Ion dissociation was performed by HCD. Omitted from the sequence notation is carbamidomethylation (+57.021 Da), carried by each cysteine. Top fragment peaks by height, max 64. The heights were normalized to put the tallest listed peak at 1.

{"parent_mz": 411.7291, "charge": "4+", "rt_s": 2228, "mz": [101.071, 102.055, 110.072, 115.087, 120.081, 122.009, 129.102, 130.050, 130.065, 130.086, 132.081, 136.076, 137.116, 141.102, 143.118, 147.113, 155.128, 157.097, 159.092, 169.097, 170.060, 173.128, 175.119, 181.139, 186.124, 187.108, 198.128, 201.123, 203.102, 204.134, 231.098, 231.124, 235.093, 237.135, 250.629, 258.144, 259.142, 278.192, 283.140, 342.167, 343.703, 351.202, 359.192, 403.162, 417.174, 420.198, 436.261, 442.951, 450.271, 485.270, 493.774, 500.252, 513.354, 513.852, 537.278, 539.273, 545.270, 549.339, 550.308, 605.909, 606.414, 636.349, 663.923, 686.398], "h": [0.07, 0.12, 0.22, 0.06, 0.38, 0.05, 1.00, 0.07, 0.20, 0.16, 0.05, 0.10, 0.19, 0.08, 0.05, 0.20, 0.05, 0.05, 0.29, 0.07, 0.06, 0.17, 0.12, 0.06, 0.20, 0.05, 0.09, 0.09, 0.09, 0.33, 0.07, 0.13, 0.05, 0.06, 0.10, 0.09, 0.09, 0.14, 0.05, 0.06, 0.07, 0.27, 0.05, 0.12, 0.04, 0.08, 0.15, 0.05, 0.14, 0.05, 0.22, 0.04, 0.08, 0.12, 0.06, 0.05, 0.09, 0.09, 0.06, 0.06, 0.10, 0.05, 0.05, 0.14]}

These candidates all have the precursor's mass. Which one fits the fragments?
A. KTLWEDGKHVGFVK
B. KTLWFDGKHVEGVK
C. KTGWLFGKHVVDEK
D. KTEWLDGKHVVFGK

Pick D, KTEWLDGKHVVFGK.

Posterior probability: 0.99
Explained peaks: 102.055 (E immonium); 110.072 (H immonium); 120.081 (F immonium); 129.102 (y1-H2O); 130.086 (y1-NH3); 147.113 (y1); 159.092 (W immonium); 186.124 (y2-H2O); 187.108 (y2-NH3); 204.134 (y2); 342.167 (b3-NH3); 343.703 (y6++); 351.202 (y3); 359.192 (b3); 417.174 (int. TEW); 436.261 (y8++); 450.271 (y4); 493.774 (y9++); 539.273 (b9-H2O++); 545.270 (b4); 549.339 (y5); 686.398 (y6)